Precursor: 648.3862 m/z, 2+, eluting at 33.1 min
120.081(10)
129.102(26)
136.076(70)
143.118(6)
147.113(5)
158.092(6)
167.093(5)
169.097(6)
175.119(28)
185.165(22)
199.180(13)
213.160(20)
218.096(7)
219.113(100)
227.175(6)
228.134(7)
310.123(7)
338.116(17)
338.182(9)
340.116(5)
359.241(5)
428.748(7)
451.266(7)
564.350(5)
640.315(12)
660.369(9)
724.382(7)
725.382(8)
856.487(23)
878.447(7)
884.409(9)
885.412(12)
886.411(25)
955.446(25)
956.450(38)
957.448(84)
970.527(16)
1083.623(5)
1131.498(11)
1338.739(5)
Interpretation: VILNPVNTNLAK
Assignment confidence: 90%
Modified residues: none | Molecular formula: C58H102N16O17 | Mass error: -2.3 ppm | Intensity explained: 19% | Bonds covered: 5 of 11 | Organism: Equus caballus | Order not fixed by the main ion series: V1-I2, P5-V6, N7-A11
Fragment annotation: 129.102 y1-H2O; 147.113 y1; 185.165 a2; 213.160 b2; 428.748 y8++; 660.369 y6; 856.487 y8; 970.527 y9; 1083.623 y10

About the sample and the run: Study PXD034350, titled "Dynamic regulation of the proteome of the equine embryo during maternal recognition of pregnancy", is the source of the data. Source species: Equus caballus. Sample conditions: material: embryo (conceptus). The protease here was trypsin. Instrument and fragmentation method: Q Exactive HF, HCD.